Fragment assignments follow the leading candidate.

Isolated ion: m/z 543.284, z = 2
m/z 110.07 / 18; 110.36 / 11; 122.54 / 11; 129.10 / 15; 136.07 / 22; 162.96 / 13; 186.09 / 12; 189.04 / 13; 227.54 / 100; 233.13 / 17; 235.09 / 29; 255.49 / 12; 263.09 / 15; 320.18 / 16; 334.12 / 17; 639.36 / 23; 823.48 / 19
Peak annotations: immonium H 110.07 | a(2) 235.09 | b(2) 263.09 | y(5)^2 320.18 | b(3) 334.12 | y(5) 639.36 | y(7) 823.48
Sequence: C[+45.9877]LAIHDVIR
Est. probability: 0.90
Alternative assignments: n/a
Modifications: methylthio (MMTS) blocking on C1
Chemical formula: C46H80N14O12S2
Explained intensity: 38%
Protein: Probable ATP-dependent RNA helicase DHX40 (DHX40, Q8IX18)
Measured neutral mass: 1084.553 Da
Order not fixed by the main ion series: C1-L2, H5-R9

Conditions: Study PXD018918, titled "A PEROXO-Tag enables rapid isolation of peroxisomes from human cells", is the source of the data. Origin (species): Homo sapiens. The study introduces a peroxisome-targeted 3XHA epitope tag (PEROXO-Tag) and an anti-HA immunoprecipitation workflow for rapid isolation of peroxisomes from HEK293T cells, characterised by proteomics. Recorded for this sample: strain: HEK293T; material: whole-cell lysate; extract: none (whole-cell digest); pool: Control-PEROXO and HA-PEROXO cells combined, high pH fractionated. The peptides result from digestion with trypsin. The measurements were made on Q Exactive HF-X.